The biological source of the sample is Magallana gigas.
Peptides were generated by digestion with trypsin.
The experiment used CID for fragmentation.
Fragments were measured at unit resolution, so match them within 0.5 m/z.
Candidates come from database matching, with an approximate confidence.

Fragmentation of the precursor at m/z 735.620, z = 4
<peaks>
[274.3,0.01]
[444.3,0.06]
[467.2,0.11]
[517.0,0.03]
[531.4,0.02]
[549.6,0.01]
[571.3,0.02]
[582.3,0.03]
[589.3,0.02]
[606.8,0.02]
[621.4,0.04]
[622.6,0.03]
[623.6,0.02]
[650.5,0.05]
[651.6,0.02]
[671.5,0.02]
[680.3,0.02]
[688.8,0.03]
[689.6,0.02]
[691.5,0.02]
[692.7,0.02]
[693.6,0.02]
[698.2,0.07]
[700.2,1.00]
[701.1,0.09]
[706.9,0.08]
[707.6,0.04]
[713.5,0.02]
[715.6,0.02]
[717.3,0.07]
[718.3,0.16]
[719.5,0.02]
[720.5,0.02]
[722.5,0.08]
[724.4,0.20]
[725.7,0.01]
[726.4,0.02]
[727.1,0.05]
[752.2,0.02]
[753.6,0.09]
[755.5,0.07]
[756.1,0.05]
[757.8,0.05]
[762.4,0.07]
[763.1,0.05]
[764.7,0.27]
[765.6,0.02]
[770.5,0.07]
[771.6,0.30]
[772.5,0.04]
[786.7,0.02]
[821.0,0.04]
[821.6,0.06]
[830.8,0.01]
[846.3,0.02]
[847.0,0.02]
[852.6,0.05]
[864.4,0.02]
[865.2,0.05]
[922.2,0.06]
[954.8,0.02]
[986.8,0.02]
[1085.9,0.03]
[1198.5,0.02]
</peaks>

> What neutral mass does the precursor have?
2938.451 Da, which is the difference m/z − 1.00728 multiplied by 4.

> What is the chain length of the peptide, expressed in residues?
The peptide is 28 residues long.

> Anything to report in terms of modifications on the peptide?
No reportable modification.

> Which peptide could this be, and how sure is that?
AKGEPVSTPTEDSLEPGPDGKLISTEER
P(correct): 99%

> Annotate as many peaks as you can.
582.3 → b6
606.8 → b12++
621.4 → y5
700.2 → y13++
706.9 → b14++
717.3 → y6-NH3
718.3 → y20-H2O+++
724.4 → y20+++
764.7 → y14++
770.5 → b8
771.6 → b15++
821.0 → y15++
864.4 → y16++
922.2 → y17++

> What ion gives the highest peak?
The signal at m/z 700.2 is annotated y13++: the last 13 residues (PGPDGKLISTEER), charge 2+.

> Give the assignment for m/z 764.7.
It is y14++ at m/z 764.7: the last 14 residues (EPGPDGKLISTEER), charge 2+.

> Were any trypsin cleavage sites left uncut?
n = 2; after K2 and K21.